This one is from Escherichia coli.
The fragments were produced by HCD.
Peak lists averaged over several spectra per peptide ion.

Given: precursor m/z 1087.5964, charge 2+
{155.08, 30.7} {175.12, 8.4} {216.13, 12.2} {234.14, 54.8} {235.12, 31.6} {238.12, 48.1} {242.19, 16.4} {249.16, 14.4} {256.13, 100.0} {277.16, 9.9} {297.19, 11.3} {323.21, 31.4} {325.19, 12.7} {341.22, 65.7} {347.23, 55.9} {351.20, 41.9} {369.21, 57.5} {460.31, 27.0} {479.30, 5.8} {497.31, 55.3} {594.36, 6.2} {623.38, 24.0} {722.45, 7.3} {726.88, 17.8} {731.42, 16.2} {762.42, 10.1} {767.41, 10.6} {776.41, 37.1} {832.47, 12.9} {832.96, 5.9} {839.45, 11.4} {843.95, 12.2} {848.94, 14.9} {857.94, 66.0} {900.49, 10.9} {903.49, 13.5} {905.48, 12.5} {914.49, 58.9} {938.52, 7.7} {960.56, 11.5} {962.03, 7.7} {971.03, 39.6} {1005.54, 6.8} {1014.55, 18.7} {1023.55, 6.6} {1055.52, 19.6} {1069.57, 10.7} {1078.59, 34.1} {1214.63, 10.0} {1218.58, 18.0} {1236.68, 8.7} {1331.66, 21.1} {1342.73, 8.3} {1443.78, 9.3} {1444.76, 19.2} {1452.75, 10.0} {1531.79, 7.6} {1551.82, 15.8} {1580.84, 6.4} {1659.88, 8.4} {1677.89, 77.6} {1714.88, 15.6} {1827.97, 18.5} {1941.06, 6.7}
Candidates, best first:
* PGTIKPHTKFESEVYILSK, probability 99%
Modified residues: none
Formula: C101H160N24O29
Monoisotopic mass: 2173.1783 Da
Intensity explained: 86%
Residues the ladder does not order: P1-G2, F10-E11, S12-E13
Assignments:
{155.08, 30.7} [b_2] {175.12, 8.4} [none] {216.13, 12.2} [y_2-18] {234.14, 54.8} [y_2] {235.12, 31.6} [internal PH] {238.12, 48.1} [b_3-18] {242.19, 16.4} [internal IK] {249.16, 14.4} [internal YI-28] {256.13, 100.0} [b_3] {277.16, 9.9} [internal YI] {297.19, 11.3} [none] {323.21, 31.4} [none] {325.19, 12.7} [none] {341.22, 65.7} [a_4] {347.23, 55.9} [y_3] {351.20, 41.9} [b_4-18] {369.21, 57.5} [b_4] {460.31, 27.0} [y_4] {479.30, 5.8} [b_5-18] {497.31, 55.3} [b_5] {594.36, 6.2} [b_6] {623.38, 24.0} [y_5] {722.45, 7.3} [y_6] {726.88, 17.8} [b_13^2+] {731.42, 16.2} [b_7] {762.42, 10.1} [none] {767.41, 10.6} [b_14-18^2+] {776.41, 37.1} [b_14^2+] {832.47, 12.9} [b_8] {832.96, 5.9} [none] {839.45, 11.4} [y_14^2+] {843.95, 12.2} [none] {848.94, 14.9} [b_15-18^2+] {857.94, 66.0} [b_15^2+] {900.49, 10.9} [none] {903.49, 13.5} [y_15^2+] {905.48, 12.5} [b_16-18^2+] {914.49, 58.9} [b_16^2+] {938.52, 7.7} [y_8] {960.56, 11.5} [b_9] {962.03, 7.7} [b_17-18^2+] {971.03, 39.6} [b_17^2+] {1005.54, 6.8} [b_18-18^2+] {1014.55, 18.7} [b_18^2+] {1023.55, 6.6} [none] {1055.52, 19.6} [none] {1069.57, 10.7} [none] {1078.59, 34.1} [prec-18^2+] {1214.63, 10.0} [y_10] {1218.58, 18.0} [none] {1236.68, 8.7} [b_11] {1331.66, 21.1} [none] {1342.73, 8.3} [y_11] {1443.78, 9.3} [y_12] {1444.76, 19.2} [none] {1452.75, 10.0} [b_13] {1531.79, 7.6} [none] {1551.82, 15.8} [b_14] {1580.84, 6.4} [y_13] {1659.88, 8.4} [y_14-18] {1677.89, 77.6} [y_14] {1714.88, 15.6} [b_15] {1827.97, 18.5} [b_16] {1941.06, 6.7} [b_17]